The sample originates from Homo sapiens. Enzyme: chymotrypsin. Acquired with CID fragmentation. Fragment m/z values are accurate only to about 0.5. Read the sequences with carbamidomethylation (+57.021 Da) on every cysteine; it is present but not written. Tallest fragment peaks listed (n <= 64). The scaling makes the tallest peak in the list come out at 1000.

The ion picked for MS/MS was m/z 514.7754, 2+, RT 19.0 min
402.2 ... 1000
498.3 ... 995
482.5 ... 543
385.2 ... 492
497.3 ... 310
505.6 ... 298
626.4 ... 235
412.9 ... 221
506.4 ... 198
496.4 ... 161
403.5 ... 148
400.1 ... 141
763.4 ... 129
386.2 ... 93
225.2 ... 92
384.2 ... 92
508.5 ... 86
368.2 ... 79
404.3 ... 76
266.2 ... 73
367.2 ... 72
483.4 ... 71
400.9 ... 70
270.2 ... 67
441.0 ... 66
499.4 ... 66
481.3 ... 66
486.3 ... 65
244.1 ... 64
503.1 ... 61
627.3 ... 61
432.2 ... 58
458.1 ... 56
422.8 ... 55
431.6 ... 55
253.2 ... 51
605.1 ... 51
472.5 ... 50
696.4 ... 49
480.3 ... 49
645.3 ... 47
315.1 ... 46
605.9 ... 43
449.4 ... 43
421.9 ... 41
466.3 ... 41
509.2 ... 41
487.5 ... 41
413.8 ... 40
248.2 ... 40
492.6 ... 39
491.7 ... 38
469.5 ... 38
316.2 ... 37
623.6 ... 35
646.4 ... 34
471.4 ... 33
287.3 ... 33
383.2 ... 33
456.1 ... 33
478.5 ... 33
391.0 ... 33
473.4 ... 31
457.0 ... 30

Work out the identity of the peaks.
432.2 is y3 +VQW; 626.4 is y5 +PP; 763.4 is y6 +H; 266.2 is b2 +HK; 696.4 is b6; 412.9 is b7++ +Q; 248.2 is b2-H2O; 385.2 is b3-H2O; 505.6 is p-H2O++; 627.3 is y5 iso1

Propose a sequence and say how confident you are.
HKHPPVQW
Confidence: 99%
Lower-ranked matches: none

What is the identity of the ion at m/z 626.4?
The ion y5 gives the peak at m/z 626.4; it corresponds to the last 5 residues (PPVQW), charge 1+.

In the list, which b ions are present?
b2, b6 and b7.

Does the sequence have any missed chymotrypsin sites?
No site was missed.

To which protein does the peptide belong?
Retinoic acid receptor responder protein 2 (RARRES2, Q99969), residues 38 to 45.